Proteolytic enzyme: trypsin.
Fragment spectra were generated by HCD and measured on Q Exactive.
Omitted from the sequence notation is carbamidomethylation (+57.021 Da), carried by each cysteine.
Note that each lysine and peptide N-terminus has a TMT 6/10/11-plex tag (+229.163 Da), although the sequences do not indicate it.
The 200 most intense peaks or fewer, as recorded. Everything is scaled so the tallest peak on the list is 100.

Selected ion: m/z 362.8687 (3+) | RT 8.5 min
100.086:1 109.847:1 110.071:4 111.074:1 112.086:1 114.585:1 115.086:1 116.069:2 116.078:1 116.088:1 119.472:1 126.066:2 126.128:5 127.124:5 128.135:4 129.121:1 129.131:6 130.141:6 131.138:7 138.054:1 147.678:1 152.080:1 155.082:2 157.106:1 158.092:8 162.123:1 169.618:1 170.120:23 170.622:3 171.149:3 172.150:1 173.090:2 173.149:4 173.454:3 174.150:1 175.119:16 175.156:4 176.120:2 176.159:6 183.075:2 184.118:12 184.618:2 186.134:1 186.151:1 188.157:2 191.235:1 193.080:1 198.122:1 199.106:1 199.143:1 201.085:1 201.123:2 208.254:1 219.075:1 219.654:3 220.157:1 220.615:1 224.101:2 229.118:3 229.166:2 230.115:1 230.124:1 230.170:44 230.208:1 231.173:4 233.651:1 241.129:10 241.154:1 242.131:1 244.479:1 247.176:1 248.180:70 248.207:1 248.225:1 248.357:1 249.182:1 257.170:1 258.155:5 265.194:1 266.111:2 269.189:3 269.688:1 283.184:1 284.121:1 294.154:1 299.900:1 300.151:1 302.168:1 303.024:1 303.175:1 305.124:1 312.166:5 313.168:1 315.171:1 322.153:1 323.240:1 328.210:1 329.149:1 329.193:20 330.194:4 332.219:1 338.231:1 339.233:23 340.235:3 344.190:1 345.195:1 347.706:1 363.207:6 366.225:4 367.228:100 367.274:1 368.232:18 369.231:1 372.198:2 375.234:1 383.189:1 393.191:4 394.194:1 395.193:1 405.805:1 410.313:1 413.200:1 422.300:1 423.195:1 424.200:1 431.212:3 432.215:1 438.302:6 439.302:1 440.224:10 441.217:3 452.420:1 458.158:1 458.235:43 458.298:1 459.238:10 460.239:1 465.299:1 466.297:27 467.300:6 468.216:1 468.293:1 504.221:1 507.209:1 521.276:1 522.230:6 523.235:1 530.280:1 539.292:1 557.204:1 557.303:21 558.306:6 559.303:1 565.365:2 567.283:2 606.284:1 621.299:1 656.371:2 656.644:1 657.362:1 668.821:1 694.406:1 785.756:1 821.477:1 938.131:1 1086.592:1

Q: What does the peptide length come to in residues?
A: Residue count: 7.

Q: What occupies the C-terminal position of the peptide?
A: Arginine, R.

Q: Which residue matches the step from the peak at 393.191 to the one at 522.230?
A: gap=129.039; residue=glutamate (E); residue mass=129.043

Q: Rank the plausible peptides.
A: {"HVVEAM(ox)R": "very high"}

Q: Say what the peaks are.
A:
110.071 immonium H
111.074 immonium H 13C
112.086 immonium R-17
126.128 reporter ion
127.124 reporter ion
128.135 reporter ion
129.131 reporter ion
130.141 reporter ion
131.138 reporter ion
157.106 y1-18
158.092 y1-17
175.119 y1
176.120 y1 13C
184.118 b1(2+)
184.618 b1(2+) 13C
230.170 intact tag
231.173 intact tag 13C
233.651 b2(2+)
258.155 y2-64
283.184 b3(2+)
305.124 y2-17
322.153 y2
329.193 y3-64
330.194 y3-64 13C
339.233 a1
340.235 a1 13C
347.706 b4(2+)
367.228 b1
368.232 b1 13C
369.231 b1 13C2
393.191 y3
394.194 y3 13C
438.302 a2
439.302 a2 13C
458.235 y4-64
459.238 y4-64 13C
460.239 y4-64 13C2
466.297 b2
467.300 b2 13C
504.221 y4-18
522.230 y4
523.235 y4 13C
557.303 y5-64
558.306 y5-64 13C
565.365 b3
621.299 y5
656.371 y6-64
694.406 b4
1086.592 precursor

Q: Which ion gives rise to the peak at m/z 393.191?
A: The peak at m/z 393.191 comes from y3, that is, the last 3 residues (AMR), charge 1+.

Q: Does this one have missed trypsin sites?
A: None present.

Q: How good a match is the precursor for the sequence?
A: Theoretical m/z 362.8691; mass error -1.1 ppm.

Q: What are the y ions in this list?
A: y1, y2, y3, y4 and y5.